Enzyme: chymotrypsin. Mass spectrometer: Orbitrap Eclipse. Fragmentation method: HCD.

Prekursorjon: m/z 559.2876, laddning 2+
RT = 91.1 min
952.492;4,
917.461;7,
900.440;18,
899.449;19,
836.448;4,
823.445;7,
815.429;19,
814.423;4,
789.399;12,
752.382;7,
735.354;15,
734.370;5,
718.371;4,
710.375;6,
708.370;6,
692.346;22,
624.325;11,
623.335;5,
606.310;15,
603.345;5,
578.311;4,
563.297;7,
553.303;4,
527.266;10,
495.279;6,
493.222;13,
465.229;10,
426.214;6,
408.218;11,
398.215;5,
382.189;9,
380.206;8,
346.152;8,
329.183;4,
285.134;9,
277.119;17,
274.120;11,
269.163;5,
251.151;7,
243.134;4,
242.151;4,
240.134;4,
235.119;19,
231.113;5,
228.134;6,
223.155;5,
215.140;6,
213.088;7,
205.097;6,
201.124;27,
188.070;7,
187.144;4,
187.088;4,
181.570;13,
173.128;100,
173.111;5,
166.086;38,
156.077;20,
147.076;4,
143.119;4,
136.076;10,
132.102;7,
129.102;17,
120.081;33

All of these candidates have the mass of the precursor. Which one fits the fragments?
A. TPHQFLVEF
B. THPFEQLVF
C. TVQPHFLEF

Option C, TVQPHFLEF.

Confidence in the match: almost certain
Peak identities:
120.08,F immonium
166.09,y1
173.13,a2
201.12,b2
215.14,int LE-CO
228.13,int VQ
235.12,int PH
243.13,int LE
277.12,y2-H2O
285.13,int HF
329.18,b3
382.19,int PHF
408.22,y3
495.28,int PHFL
527.27,int HFLE
563.30,b5
692.35,y5
710.38,b6
789.40,y6
823.45,b7
899.45,y7-H2O
900.44,y7-NH3
917.46,y7
952.49,b8